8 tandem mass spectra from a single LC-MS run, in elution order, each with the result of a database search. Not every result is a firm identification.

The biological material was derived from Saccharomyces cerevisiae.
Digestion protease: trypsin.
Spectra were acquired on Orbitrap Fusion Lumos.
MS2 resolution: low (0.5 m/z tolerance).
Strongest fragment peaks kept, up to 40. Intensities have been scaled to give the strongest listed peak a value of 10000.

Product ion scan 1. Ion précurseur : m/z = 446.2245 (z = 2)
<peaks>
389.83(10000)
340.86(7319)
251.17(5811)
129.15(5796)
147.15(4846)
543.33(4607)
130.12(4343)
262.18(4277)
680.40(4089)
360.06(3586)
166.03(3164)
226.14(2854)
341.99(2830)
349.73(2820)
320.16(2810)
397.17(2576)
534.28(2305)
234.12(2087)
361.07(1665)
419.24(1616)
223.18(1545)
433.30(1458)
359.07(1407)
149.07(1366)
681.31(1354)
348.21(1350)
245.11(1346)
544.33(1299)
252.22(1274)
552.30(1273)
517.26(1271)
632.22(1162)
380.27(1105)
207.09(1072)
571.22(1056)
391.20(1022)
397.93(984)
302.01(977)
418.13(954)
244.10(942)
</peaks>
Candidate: IHS(ph)LVDK (high)
PTMs: phosphorylation on S3 | Chemical formula: C36H63N10O14P | Theoretical neutral mass: 890.4263 Da | Explained intensity: 59% | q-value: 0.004 | Taxon: Saccharomyces cerevisiae | Precursor neutral mass: 890.434 Da
Marked peaks:
  147.15 y1
  262.18 y2
  389.83 y6²⁺
  251.17 b2
  418.13 b3
  129.15 y1-H2O
  244.10 y2-H2O
  245.11 y2-NH3
  543.33 y5-H3PO4
  680.40 y6-H3PO4
  340.86 y6-H3PO4²⁺
  320.16 b3-H3PO4
  433.30 b4-H3PO4
  223.18 a2
  397.17 precursor-H3PO4²⁺
  544.33 y5-H3PO4+i
  681.31 y6-H3PO4+i

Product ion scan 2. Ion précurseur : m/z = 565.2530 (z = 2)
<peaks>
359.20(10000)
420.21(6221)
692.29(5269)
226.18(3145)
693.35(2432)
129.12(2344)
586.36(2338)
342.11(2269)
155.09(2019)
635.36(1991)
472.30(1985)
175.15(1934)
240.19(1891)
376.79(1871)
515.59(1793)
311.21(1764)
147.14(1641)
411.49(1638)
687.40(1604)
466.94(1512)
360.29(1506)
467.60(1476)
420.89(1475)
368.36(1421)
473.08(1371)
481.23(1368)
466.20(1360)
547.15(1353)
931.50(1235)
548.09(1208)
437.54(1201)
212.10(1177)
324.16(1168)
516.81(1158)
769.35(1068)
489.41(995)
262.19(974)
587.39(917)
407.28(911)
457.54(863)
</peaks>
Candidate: SS(ph)STTNIPSR (low) or S(ph)SSTTNIPSR (very low) or SSS(ph)TTNIPSR (very low) or SSST(ph)TNIPSR (very low)
Taxon: Saccharomyces cerevisiae | Precursor neutral mass: 1128.491 Da
Marked peaks (best match):
  175.15 y1
  262.19 y2
  359.20 y3
  472.30 y4
  586.36 y5
  687.40 y6
  342.11 b3
  324.16 b3-H2O
  360.29 y3+i
  587.39 y5+i

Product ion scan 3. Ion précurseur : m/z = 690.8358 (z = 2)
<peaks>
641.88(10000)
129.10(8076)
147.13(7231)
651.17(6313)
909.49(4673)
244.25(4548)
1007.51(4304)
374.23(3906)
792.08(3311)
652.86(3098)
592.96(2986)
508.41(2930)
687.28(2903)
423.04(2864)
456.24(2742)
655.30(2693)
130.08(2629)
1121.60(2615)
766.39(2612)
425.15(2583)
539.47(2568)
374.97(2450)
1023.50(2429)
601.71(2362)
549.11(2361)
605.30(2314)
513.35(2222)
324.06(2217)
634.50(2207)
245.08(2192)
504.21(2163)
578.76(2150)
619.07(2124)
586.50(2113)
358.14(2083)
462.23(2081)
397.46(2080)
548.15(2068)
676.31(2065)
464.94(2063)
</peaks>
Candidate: T(ph)RSPELQDNLK (medium) or TRS(ph)PELQDNLK (very low)
Taxon: Saccharomyces cerevisiae | Precursor neutral mass: 1379.657 Da
Marked peaks (best match):
  147.13 y1
  374.23 y3
  425.15 b3
  651.17 b5
  1007.51 b8
  1121.60 b9
  129.10 y1-H2O
  513.35 y9-H2O²⁺
  504.21 b4-H2O
  909.49 b8-H3PO4
  1023.50 b9-H3PO4
  641.88 precursor-H3PO4²⁺

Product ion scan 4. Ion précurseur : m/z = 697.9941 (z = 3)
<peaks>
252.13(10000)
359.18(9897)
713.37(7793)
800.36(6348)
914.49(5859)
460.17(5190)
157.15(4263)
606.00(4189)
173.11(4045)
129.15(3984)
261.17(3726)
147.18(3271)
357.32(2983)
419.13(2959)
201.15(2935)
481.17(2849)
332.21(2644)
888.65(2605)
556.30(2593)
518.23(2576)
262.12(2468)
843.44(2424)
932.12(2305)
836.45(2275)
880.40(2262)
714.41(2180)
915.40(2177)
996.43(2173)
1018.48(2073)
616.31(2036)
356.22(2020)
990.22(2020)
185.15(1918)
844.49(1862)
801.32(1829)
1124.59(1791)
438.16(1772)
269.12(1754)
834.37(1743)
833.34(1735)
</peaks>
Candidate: LSSDSTS(ph)PIKYEADVSAGGK (low) or LSS(ph)DSTSPIKYEADVSAGGK (very low) or LSSDS(ph)TSPIKYEADVSAGGK (very low) or LSSDST(ph)SPIKYEADVSAGGK (very low)
Taxon: Saccharomyces cerevisiae | Precursor neutral mass: 2090.960 Da
Marked peaks (best match):
  147.18 y1
  261.17 y3
  332.21 y4
  419.13 y5
  518.23 y6
  833.34 y9
  996.43 y10
  1124.59 y11
  990.22 y19²⁺
  201.15 b2
  129.15 y1-H2O
  616.31 y7-NH3
  836.45 y16-H2O²⁺
  173.11 a2

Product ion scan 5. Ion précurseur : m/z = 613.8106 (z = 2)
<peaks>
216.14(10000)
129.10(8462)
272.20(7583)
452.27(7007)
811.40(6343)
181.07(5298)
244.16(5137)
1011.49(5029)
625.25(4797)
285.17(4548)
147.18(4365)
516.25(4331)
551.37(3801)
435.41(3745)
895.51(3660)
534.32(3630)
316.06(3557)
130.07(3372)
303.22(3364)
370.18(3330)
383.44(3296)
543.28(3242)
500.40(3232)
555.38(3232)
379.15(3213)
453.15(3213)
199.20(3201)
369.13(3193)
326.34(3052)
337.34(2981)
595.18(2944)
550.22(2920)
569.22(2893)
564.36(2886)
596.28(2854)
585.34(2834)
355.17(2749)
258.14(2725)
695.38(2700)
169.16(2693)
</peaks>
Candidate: SQSLSVLST(ph)PK (medium) or SQSLSVLS(ph)TPK (very low)
Taxon: Saccharomyces cerevisiae | Precursor neutral mass: 1225.607 Da
Marked peaks (best match):
  147.18 y1
  244.16 y2
  625.25 y5
  811.40 y7
  1011.49 y9
  216.14 b2
  303.22 b3
  129.10 y1-H2O
  285.17 b3-H2O
  585.34 b6-NH3

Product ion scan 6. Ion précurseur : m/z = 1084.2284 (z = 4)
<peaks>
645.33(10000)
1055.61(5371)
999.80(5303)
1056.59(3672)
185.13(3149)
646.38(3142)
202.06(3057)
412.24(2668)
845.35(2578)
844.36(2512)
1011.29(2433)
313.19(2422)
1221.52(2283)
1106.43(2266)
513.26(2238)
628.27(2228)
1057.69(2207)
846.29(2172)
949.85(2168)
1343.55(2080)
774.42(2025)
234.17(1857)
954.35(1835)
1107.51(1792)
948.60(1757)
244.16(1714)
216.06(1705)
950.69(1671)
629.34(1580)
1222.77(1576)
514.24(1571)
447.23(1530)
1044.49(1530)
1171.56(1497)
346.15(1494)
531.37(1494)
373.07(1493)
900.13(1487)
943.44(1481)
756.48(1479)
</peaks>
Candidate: SNESLDDNEEEDGVTGTTTEDVTGTSREET(ph)PLAEPTNVSK (low) or SNESLDDNEEEDGVTGTTTEDVTGTS(ph)REETPLAEPTNVSK (very low) or SNESLDDNEEEDGVTGTTTEDVTGT(ph)SREETPLAEPTNVSK (very low) or SNESLDDNEEEDGVTGTTTEDVT(ph)GTSREETPLAEPTNVSK (very low)
Taxon: Saccharomyces cerevisiae | Precursor neutral mass: 4332.884 Da
Marked peaks (best match):
  234.17 y2
  447.23 y4
  645.33 y6
  774.42 y7
  845.35 y8
  1055.61 y10
  948.60 y17²⁺
  1106.43 y20²⁺
  1221.52 y22²⁺
  202.06 b2
  756.48 y7-H2O
  999.80 y19-H3PO4²⁺
  1222.77 y23-H3PO4²⁺
  185.13 b2-NH3
  313.19 b3-H2O
  513.26 b5-H2O
  531.37 b5 or y5-NH3
  628.27 b6-H2O or y6-NH3
  1056.59 y10+i

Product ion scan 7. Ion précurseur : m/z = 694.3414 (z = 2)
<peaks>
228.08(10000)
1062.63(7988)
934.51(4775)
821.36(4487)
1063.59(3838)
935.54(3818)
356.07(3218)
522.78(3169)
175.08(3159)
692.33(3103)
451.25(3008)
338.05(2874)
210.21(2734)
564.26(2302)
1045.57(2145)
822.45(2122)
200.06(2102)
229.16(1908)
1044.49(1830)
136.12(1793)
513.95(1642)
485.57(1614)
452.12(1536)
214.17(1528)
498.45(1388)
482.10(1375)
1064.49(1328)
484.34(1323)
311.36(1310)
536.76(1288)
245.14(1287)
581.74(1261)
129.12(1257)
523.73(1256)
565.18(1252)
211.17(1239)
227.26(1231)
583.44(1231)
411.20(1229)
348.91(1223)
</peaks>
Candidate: S(ph)SAQLEQLLYR (low) or SS(ph)AQLEQLLYR (low)
Taxon: Saccharomyces cerevisiae | Precursor neutral mass: 1386.668 Da
Marked peaks (best match):
  175.08 y1
  338.05 y2
  451.25 y3
  564.26 y4
  692.33 y5
  821.36 y6
  411.20 y6²⁺
  934.51 y7
  1062.63 y8
  1044.49 y8-H2O
  1045.57 y8-NH3
  522.78 y8-H2O²⁺
  228.08 b3-H3PO4
  356.07 b4-H3PO4
  136.12 imm(Y)
  822.45 y6+i
  1063.59 y8+i

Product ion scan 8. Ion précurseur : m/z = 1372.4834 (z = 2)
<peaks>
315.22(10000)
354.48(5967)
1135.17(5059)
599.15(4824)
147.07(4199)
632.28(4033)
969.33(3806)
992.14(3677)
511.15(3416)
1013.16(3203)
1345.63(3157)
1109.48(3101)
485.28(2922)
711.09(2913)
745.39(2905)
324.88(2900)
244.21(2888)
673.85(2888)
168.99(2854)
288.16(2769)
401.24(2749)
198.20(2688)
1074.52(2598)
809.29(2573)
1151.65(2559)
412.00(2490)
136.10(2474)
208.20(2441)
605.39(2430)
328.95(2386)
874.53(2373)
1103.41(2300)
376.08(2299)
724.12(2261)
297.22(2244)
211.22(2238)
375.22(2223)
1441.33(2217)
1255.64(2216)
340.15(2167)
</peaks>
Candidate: DMDADDS(ph)S(ph)DDEDGDLNELESTPAK (very low) or DMDADDSS(ph)DDEDGDLNELEST(ph)PAK (very low) or DMDADDS(ph)SDDEDGDLNELEST(ph)PAK (very low) or DMDADDSS(ph)DDEDGDLNELES(ph)TPAK (very low)
Taxon: Saccharomyces cerevisiae | Precursor neutral mass: 2742.952 Da
Marked peaks (best match):
  147.07 y1
  315.22 y3
  632.28 y6
  745.39 y7
  297.22 y3-H2O
  485.28 y5-H2O
  1255.64 y12-H2O
  874.53 y8 or y16²⁺